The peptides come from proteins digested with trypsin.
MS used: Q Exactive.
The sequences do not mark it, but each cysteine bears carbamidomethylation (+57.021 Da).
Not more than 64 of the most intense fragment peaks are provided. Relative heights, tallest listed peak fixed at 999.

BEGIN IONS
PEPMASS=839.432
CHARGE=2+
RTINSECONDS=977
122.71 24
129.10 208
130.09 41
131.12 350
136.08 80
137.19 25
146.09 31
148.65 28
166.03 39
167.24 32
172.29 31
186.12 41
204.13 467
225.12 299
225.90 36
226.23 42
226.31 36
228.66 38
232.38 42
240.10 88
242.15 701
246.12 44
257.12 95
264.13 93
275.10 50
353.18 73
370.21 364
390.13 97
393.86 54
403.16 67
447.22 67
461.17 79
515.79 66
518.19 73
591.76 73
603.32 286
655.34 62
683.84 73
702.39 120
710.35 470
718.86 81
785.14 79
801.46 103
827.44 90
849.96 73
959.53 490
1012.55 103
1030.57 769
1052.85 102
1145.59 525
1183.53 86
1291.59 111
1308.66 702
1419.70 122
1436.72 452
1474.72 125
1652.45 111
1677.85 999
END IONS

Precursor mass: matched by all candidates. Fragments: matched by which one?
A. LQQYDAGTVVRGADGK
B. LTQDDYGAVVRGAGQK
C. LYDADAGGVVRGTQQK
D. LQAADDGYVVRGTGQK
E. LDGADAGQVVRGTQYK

LQQYDAGTVVRGADGK, candidate A. b and y ions matched in the spectrum: 15 for A, 0 for B, 0 for C, 3 for D and 0 for E.

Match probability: 99%
Interpreted peaks:
y2: 204.13
y5: 447.22
y6: 603.32
y7: 702.39
y8: 801.46
y10: 959.53
y11: 1030.57
y11^2+: 515.79
y12: 1145.59
y13: 1308.66
y14: 1436.72
y14^2+: 718.86
b2: 242.15
b3: 370.21
b14: 1474.72
y1-H2O: 129.10
y1-NH3: 130.09
y2-H2O: 186.12
y11-H2O: 1012.55
y14-NH3: 1419.70
y14-NH3^2+: 710.35
b2-NH3: 225.12
b3-NH3: 353.18
parent: 1677.85
QQ internal: 257.12
immonium Y: 136.08